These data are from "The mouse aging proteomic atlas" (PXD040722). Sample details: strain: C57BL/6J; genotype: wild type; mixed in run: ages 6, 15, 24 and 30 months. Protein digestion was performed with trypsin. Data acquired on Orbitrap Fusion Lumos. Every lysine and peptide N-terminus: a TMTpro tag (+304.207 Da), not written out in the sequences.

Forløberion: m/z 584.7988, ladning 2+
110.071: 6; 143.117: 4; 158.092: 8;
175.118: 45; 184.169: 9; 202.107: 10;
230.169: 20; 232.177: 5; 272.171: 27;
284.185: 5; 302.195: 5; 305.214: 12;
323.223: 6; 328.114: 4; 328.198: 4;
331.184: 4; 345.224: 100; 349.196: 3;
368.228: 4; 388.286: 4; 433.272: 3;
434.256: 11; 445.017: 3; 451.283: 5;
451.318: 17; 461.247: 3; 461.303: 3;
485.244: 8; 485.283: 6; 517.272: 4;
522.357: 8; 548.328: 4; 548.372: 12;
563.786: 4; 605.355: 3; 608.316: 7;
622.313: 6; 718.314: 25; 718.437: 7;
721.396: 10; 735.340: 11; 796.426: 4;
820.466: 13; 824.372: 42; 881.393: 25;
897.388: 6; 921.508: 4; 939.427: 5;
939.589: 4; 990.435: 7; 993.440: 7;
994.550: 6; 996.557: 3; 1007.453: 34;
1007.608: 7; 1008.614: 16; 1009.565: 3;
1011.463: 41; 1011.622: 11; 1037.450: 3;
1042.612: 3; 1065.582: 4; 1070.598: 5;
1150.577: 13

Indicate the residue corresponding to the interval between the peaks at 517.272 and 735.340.
Observed difference: 218.068. Matching residue: tryptophan (W) with dioxidation. Residue mass: 218.069.

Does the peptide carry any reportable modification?
Yes. Reportable: dioxidation on W2.

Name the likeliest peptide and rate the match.
EW[+31.9898]GDGIR (prob. 0.90)

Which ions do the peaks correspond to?
175.118 (y1), 345.224 (y3), 517.272 (y5), 735.340 (y6), 434.256 (b1), 824.372 (b4), 881.393 (b5), 158.092 (y1-NH3), 328.198 (y3-NH3), 718.314 (y6-NH3), 305.214 (intact tag)